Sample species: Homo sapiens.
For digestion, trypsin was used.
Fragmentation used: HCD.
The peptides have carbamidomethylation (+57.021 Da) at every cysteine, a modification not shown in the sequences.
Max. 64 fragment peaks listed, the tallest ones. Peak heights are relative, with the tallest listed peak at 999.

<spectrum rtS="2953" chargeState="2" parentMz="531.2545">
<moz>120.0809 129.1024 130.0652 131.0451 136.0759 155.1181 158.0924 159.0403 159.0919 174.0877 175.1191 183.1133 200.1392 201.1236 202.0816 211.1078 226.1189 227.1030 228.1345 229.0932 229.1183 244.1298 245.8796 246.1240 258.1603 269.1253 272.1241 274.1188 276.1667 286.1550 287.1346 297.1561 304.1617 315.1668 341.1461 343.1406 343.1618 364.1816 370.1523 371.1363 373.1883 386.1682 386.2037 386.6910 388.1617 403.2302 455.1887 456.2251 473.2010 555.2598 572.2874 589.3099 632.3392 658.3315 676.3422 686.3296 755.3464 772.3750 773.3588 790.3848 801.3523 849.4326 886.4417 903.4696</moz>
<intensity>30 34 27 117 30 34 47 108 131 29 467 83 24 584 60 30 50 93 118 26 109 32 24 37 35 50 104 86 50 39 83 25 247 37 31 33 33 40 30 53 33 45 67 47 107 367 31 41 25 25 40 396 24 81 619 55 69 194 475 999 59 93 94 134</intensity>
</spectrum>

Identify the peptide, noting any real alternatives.
1. [+43.0058]-DINSWVER - 0.99

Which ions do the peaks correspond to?
790.3848 [y6] | 676.3422 [y5] | 201.1236 [internal-VE-CO] | 773.3588 [y6-NH3] | 175.1191 [y1] | 589.3099 [y4] | 403.2302 [y3] | 304.1617 [y2] | 772.3750 [y6-H2O] | 903.4696 [y7] | 159.0919 [immonium W] | 228.1345 [internal-IN] | 131.0451 [a1] | 229.1183 [internal-VE] | 159.0403 [b1] | 388.1617 [internal-NSW] | 272.1241 [b2] | 886.4417 [y7-NH3] | 274.1188 [internal-SW] | 287.1346 [y2-NH3] | 658.3315 [y5-H2O] | 386.2037 [y3-NH3] | 202.0816 [internal-NS] | 386.6910 [y6-H2O++] | 158.0924 [y1-NH3] | 386.1682 [b3] | 572.2874 [y4-NH3] | 286.1550 [y2-H2O] | 246.1240 [internal-SW-CO] | 315.1668 [internal-INS] | 373.1883 [internal-SWV] | 244.1298 [a2] | 455.1887 [b4-H2O] | 370.1523 [internal-NSW-H2O] | 211.1078 [internal-VE-H2O] | 174.0877 [internal-NS-CO] | 473.2010 [b4] | 297.1561 [internal-INS-H2O] | 200.1392 [internal-IN-CO]

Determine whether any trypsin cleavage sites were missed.
None were missed.

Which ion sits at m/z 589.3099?
m/z 589.3099 is identified as y4, representing the last 4 residues (WVER), charge 1+.

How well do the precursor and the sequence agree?
The error is +0.6 ppm relative to the theoretical m/z of 531.2542.

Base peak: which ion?
The ion y6 gives the peak at m/z 790.3848; it corresponds to the last 6 residues (NSWVER), charge 1+.